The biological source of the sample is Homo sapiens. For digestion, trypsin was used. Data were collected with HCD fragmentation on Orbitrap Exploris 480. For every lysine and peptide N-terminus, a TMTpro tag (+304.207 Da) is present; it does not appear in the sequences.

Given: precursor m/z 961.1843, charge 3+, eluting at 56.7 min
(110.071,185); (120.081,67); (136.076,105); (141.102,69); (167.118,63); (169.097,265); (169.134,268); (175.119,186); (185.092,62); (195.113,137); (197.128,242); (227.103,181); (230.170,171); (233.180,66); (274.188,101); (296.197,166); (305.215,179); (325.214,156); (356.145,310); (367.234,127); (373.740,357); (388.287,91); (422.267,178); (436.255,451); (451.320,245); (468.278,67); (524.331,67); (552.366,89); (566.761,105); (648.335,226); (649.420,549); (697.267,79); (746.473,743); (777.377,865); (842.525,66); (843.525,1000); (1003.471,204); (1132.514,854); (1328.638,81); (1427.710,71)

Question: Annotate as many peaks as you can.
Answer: y1 = 451.320, y2 = 552.366, y3 = 649.420, y3(2+) = 325.214, y4 = 746.473, y4(2+) = 373.740, y5 = 843.525, y5(2+) = 422.267, b1 = 436.255, b3 = 648.335, b4 = 777.377, b6 = 1003.471, b7 = 1132.514, b9 = 1328.638, b10 = 1427.710, internal PA-CO = 141.102, internal PP-CO = 167.118, internal PA = 169.097, internal PV-CO = 169.134, internal SP = 185.092, internal PP = 195.113, internal PV = 197.128, internal EP = 227.103, internal PVV = 296.197, internal EPE = 356.145, internal PVVA = 367.234, internal PDEPEE = 697.267, intact tag = 305.215

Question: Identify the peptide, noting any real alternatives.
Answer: MPDEPEEPVVAVSSPAVPPPTK
ID confidence: 0.99
Next best: none

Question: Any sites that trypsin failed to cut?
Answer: The peptide contains none.

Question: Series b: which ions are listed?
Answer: b1, b3, b4, b6, b7, b9 and b10.

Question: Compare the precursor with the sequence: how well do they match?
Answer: The m/z calculates to 961.1886, so the error is -4.5 ppm.

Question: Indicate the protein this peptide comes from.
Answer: Bromodomain-containing protein 4 (BRD4, O60885), residues 457 to 478.